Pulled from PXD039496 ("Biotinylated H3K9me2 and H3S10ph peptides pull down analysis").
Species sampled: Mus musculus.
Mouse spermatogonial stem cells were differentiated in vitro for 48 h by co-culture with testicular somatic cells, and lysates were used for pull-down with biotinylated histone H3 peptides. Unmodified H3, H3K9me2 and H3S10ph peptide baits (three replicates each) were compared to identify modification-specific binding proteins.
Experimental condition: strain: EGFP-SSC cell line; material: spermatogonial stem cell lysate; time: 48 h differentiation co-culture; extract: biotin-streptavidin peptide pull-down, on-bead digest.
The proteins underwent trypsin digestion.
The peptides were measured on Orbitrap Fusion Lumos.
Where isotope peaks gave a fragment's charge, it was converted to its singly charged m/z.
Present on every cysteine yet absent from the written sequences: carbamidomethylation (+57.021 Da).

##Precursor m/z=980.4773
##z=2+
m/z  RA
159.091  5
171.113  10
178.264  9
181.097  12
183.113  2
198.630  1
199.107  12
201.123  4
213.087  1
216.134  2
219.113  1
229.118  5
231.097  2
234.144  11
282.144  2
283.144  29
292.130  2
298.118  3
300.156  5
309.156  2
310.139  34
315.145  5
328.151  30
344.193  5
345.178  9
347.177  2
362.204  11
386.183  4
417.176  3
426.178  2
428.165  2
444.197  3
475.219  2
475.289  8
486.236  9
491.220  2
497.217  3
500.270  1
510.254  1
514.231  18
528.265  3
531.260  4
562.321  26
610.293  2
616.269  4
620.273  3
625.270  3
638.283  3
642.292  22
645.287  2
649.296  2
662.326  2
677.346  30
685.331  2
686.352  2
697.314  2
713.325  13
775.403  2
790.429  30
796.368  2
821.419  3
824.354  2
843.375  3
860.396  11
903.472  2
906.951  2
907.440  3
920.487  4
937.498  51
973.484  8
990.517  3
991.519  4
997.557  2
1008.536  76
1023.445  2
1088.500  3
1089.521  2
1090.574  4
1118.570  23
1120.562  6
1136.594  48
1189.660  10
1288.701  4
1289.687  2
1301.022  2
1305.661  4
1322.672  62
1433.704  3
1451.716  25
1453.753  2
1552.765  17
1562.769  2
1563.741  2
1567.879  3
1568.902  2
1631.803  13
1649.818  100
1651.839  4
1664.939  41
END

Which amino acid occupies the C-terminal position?
K = lysine.

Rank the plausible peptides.
FYPTEWQAFIDSLQSK
Probability: 99%

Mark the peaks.
m/z 234.144: y2
m/z 362.204: y3
m/z 475.289: y4
m/z 562.321: y5
m/z 677.346: y6
m/z 790.429: y7
m/z 937.498: y8
m/z 1008.536: y9
m/z 1136.594: y10
m/z 1322.672: y11
m/z 1451.716: y12
m/z 1552.765: y13
m/z 1649.818: y14
m/z 906.951: y15++
m/z 638.283: b5
m/z 824.354: b6
m/z 216.134: y2-H2O
m/z 344.193: y3-H2O
m/z 345.178: y3-NH3
m/z 990.517: y9-H2O
m/z 1433.704: y12-H2O
m/z 1631.803: y14-H2O
m/z 620.273: b5-H2O
m/z 283.144: a2
m/z 796.368: a6
m/z 171.113: int(PT-CO)
m/z 181.097: int(PT-H2O)
m/z 183.113: int(SL-H2O)
m/z 199.107: int(PT)
m/z 201.123: int(SL)
m/z 213.087: int(TE-H2O)
m/z 219.113: int(AF)
m/z 229.118: int(ID)
m/z 231.097: int(TE)
m/z 310.139: int(PTE-H2O)
m/z 315.145: int(WQ)
m/z 328.151: int(PTE)
m/z 386.183: int(WQA)
m/z 417.176: int(TEW)
m/z 514.231: int(PTEW)
m/z 642.292: int(PTEWQ)
m/z 713.325: int(PTEWQA)
m/z 159.091: immonium W

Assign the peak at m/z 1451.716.
The peak at m/z 1451.716 comes from y12, that is, the last 12 residues (EWQAFIDSLQSK), charge 1+.

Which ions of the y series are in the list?
y2, y3, y4, y5, y6, y7, y8, y9, y10, y11, y12, y13, y14 and y15.

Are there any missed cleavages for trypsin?
Missed sites: 0.